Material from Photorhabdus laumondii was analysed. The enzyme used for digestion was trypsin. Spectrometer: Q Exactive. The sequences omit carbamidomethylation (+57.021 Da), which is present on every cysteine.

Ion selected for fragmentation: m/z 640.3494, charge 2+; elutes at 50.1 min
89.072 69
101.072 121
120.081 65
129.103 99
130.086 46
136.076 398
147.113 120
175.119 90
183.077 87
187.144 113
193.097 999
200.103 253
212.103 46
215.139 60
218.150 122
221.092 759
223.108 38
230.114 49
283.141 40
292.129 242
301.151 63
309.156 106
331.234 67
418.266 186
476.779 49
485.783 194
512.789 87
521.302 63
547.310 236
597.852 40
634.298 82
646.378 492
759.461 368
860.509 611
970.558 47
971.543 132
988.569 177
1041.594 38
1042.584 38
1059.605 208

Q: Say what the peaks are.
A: 147.11 [y1]; 218.15 [y2]; 331.23 [y3]; 418.27 [y4]; 547.31 [y5]; 646.38 [y6]; 759.46 [y7]; 860.51 [y8]; 988.57 [y9]; 1059.61 [y10]; 221.09 [b2]; 292.13 [b3]; 129.10 [y1-18]; 130.09 [y1-17]; 970.56 [y9-18]; 971.54 [y9-17]; 485.78 [y9-18^2]; 1041.59 [y10-18]; 1042.58 [y10-17]; 521.30 [y10-18^2]; 193.10 [a2]; 187.14 [int TI-28]; 200.10 [int AQ]; 212.10 [int QT-18]; 215.14 [int TI]; 230.11 [int QT]; 283.14 [int AQT-18]; 301.15 [int AQT]; 101.07 [immonium Q]; 136.08 [immonium Y]

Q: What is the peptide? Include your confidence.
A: GYAQTIVESLAK
Probability: 99%

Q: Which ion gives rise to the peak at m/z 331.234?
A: The identity of the m/z 331.234 peak is y3: the last 3 residues (LAK), charge 1+.

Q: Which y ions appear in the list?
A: y1, y2, y3, y4, y5, y6, y7, y8, y9 and y10.